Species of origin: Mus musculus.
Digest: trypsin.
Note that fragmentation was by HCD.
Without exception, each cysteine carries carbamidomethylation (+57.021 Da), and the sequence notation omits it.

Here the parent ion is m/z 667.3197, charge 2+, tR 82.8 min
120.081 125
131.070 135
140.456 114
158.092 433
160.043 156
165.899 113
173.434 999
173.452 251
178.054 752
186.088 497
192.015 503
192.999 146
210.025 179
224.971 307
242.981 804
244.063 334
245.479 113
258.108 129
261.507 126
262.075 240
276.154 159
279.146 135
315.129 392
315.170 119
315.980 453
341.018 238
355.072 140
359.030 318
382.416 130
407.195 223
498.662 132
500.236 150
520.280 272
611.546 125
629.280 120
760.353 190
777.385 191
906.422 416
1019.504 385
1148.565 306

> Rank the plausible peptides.
  NAELEQELMEK, 0.99

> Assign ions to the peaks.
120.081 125 ?
131.070 135 ?
140.456 114 ?
158.092 433 a2
160.043 156 ?
165.899 113 ?
173.434 999 ?
173.452 251 ?
178.054 752 ?
186.088 497 b2
192.015 503 ?
192.999 146 ?
210.025 179 ?
224.971 307 ?
242.981 804 ?
244.063 334 ?
245.479 113 ?
258.108 129 ?
261.507 126 ?
262.075 240 ?
276.154 159 y2
279.146 135 ?
315.129 392 b3
315.170 119 ?
315.980 453 ?
341.018 238 ?
355.072 140 ?
359.030 318 ?
382.416 130 ?
407.195 223 y3
498.662 132 ?
500.236 150 internal ELEQ
520.280 272 y4
611.546 125 ?
629.280 120 ?
760.353 190 y6-NH3
777.385 191 y6
906.422 416 y7
1019.504 385 y8
1148.565 306 y9